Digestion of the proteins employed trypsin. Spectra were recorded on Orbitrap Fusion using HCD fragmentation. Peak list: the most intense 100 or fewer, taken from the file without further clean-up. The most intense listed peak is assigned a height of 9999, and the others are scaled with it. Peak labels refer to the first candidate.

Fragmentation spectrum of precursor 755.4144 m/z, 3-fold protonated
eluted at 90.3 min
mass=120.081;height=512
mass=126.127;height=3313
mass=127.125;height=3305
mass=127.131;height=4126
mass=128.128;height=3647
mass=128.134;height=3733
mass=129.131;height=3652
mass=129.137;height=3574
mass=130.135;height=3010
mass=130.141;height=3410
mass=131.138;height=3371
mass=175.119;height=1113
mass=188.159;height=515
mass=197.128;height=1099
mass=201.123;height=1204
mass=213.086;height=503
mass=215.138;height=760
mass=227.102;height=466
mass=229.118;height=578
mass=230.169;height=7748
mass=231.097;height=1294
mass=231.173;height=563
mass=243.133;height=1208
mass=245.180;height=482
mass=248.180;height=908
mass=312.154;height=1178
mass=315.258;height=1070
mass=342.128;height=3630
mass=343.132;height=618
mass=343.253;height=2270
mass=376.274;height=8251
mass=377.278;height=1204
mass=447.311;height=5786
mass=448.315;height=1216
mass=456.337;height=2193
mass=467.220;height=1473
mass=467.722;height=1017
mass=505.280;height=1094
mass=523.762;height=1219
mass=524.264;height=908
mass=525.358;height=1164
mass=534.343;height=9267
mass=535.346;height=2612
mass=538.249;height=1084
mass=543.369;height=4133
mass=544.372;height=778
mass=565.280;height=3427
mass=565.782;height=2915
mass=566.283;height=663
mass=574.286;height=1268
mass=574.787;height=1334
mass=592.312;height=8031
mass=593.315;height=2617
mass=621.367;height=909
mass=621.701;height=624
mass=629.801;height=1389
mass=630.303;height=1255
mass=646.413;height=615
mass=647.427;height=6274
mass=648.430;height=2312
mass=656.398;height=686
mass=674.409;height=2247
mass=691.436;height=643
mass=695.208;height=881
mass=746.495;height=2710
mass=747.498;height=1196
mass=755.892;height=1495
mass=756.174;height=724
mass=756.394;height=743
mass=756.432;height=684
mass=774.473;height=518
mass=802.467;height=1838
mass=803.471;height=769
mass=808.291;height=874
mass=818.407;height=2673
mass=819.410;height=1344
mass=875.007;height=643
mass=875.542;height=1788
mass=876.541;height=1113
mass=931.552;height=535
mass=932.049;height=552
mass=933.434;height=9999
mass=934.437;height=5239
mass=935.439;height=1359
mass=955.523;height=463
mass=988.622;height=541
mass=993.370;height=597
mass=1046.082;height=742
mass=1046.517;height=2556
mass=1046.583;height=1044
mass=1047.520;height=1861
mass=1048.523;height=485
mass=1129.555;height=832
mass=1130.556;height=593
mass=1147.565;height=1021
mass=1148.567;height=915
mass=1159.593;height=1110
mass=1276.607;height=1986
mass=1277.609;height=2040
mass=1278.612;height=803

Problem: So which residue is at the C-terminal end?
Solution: That is lysine (K).

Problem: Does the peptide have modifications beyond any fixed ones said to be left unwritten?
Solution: Yes. Mods: a TMT 6/10/11-plex tag on the N-terminus and a TMT 6/10/11-plex tag on K17.

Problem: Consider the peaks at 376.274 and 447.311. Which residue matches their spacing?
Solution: The interval measures 71.037 and matches alanine (A), residue mass 71.037.

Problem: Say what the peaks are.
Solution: y(1) = 376.274, y(2) = 447.311, y(3) = 534.343, y(4) = 647.427, y(5) = 746.495, y(6) = 875.542, y(7) = 988.622, b(3) = 505.280, b(4) = 592.312, b(6) = 818.407, b(7) = 933.434, b(8) = 1046.517, b(9) = 1147.565, b(10) = 1276.607, b(9)-H2O = 1129.555, internal LT-H2O = 197.128, internal IS = 201.123, internal TE-H2O = 213.086, internal LT = 215.138, internal PE = 227.102, internal DL = 229.118, internal TE = 231.097, internal EI = 243.133, internal PED = 342.128, tag ion = 230.169, reporter ion = 126.127, reporter ion = 127.125, reporter ion = 127.131, reporter ion = 128.128, reporter ion = 128.134, reporter ion = 129.131, reporter ion = 129.137, reporter ion = 130.135, reporter ion = 130.141, reporter ion = 131.138, tag ion 13C = 231.173, internal PED 13C = 343.132, y(1) 13C = 377.278, y(2) 13C = 448.315, y(3) 13C = 535.346, b(4) 13C = 593.315, y(4) 13C = 648.430, y(5) 13C = 747.498, b(6) 13C = 819.410, y(6) 13C = 876.541, b(7) 13C = 934.437, b(7) 13C2 = 935.439, b(8) 13C = 1047.520, b(8) 13C2 = 1048.523, b(9)-H2O 13C = 1130.556, b(9) 13C = 1148.567, b(10) 13C = 1277.609, b(10) 13C2 = 1278.612

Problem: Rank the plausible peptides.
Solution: [TMT6plex]-SSTSPEDLTEIEVISAK[TMT6plex] (high, 99%)